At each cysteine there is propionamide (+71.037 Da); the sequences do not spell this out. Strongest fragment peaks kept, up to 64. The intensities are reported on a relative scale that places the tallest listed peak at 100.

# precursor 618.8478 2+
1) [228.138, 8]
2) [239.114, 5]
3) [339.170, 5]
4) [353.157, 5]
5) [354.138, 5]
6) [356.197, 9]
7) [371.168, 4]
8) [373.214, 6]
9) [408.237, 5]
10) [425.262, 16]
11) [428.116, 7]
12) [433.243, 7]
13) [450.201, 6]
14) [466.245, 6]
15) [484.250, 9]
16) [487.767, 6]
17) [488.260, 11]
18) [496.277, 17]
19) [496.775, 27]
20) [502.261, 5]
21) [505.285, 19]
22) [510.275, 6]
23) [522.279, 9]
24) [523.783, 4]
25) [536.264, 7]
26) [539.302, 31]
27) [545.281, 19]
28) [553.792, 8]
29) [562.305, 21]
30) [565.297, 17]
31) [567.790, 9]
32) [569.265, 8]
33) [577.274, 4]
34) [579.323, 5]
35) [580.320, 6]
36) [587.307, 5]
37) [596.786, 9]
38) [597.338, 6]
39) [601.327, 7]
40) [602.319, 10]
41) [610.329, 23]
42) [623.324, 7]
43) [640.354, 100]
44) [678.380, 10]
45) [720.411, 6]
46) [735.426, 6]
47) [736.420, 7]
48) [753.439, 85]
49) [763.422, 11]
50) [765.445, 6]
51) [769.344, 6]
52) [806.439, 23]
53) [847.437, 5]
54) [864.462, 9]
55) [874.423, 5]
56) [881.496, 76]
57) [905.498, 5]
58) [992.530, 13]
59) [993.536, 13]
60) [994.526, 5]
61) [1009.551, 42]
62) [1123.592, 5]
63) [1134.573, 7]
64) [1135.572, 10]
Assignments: 425.262 [y3 +HIR]; 539.302 [y4 +N]; 640.354 [y5 +T]; 753.439 [y6 +L]; 881.496 [y7 +Q]; 1009.551 [y8 +Q]; 505.285 [y8²⁺]; 1123.592 [y9 +N]; 562.305 [y9²⁺]; 228.138 [b2 +LN]; 356.197 [b3 +Q]; 484.250 [b4 +Q]; 597.338 [b5 +L]; 408.237 [y3-NH3]; 522.279 [y4-NH3]; 623.324 [y5-NH3]; 735.426 [y6-H2O]; 736.420 [y6-NH3]; 864.462 [y7-NH3]; 992.530 [y8-NH3]; 496.277 [y8-H2O²⁺]; 496.775 [y8-NH3²⁺]; 553.792 [y9-NH3²⁺]; 339.170 [b3-NH3]; 466.245 [b4-H2O]; 579.323 [b5-H2O]; 580.320 [b5-NH3]; 610.329 [precursor-NH3²⁺]; 353.157 [internal TNH]; 371.168 [internal NQQ]; 993.536 [y8-NH3 13C]
Putative peptide: LNQQLTNHIR, 99%
Error: +6.1 ppm; Share of listed intensity explained: 70%; Cleavage: one end was not made by the enzyme; Residues the ladder does not order: H8-R10

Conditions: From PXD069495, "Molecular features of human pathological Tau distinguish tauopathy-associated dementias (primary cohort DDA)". Source organism: Homo sapiens. Conditions of this sample: material: cerebral cortex; clinical group: Alzheimer disease; extract: sarkosyl-insoluble fraction. Enzyme used for proteolysis: trypsin. The peptides were measured on timsTOF Pro.